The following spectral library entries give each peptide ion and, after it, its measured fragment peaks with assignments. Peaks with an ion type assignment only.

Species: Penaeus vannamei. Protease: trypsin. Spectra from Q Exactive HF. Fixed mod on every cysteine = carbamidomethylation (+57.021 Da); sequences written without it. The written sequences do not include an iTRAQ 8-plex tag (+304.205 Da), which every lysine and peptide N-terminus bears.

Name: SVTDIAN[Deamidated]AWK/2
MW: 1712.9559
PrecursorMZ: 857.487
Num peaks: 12
159.0914 151 immonium W
392.2417 456 b1+
451.3141 999 y1+
491.3134 217 b2+
637.3967 318 y2+
707.3872 630 b4+
708.4335 599 y3+
820.4670 250 b5+
823.4676 181 y4+
848.9801 158 prec-NH3++
891.5104 264 b6+
1006.5361 311 b7+
Reliability: confident

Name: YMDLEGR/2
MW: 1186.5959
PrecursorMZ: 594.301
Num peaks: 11
102.0552 189 immonium E
112.0868 175 immonium R-NH3
136.0753 369 immonium Y
158.0927 267 y1-NH3+
175.1188 999 y1+
232.1398 654 y2+
468.2709 248 b1+
474.2659 641 y4+
571.3227 241 a2+
714.3348 351 b3+
720.3353 212 y6+
Reliability: probable

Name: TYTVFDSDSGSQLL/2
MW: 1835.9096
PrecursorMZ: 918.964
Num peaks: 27
101.0713 290 immonium Q
132.1018 172 y1+
136.0757 317 immonium Y
145.0607 189 int SG
198.0872 87 int SQ-H2O
203.0657 144 int DS
216.0976 274 int SQ
242.1494 101 int QL
245.1855 199 y2+
255.1087 109 int GSQ-H2O
263.1020 169 int FD
273.1182 102 int GSQ
406.2569 333 b1+
465.1623 119 int FDSD
541.3283 93 a2+
551.3128 105 b2-H2O+
569.3229 374 b2+
652.3619 249 b3-H2O+
670.3687 562 b3+
741.4399 117 a4+
751.4260 265 b4-H2O+
769.4378 999 b4+
916.5049 443 b5+
1031.5322 476 b6+
1118.5729 115 b7+
1233.5898 309 b8+
1446.6613 94 b11-H2O+
Reliability: confident

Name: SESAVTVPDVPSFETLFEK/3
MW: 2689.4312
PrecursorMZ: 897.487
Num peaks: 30
157.0970 100 int PS-CO
167.0813 136 int PS-H2O
185.0918 247 int PS
213.0868 924 int PD
277.1180 111 int FE
284.1600 219 int VPS
312.1553 434 int VPD
314.1504 200 int PSF-H2O
332.1600 122 int PSF
392.2418 105 b1+
451.3145 999 y1+
461.2032 315 int PSFE
521.2858 153 b2+
562.2492 152 int PSFET
580.3594 499 y2+
608.3154 187 b3+
679.3548 499 b4+
727.4277 814 y3+
778.4229 591 b5+
823.4830 445 y4-NH3+
840.5105 289 y4+
861.4597 840 b6-H2O+
879.4700 610 b6+
941.5578 270 y5+
960.5281 810 b7-H2O+
978.5378 793 b7+
1070.6010 155 y6+
1190.6163 326 b9+
1289.6869 288 b10+
1401.7527 337 y9+
Reliability: confident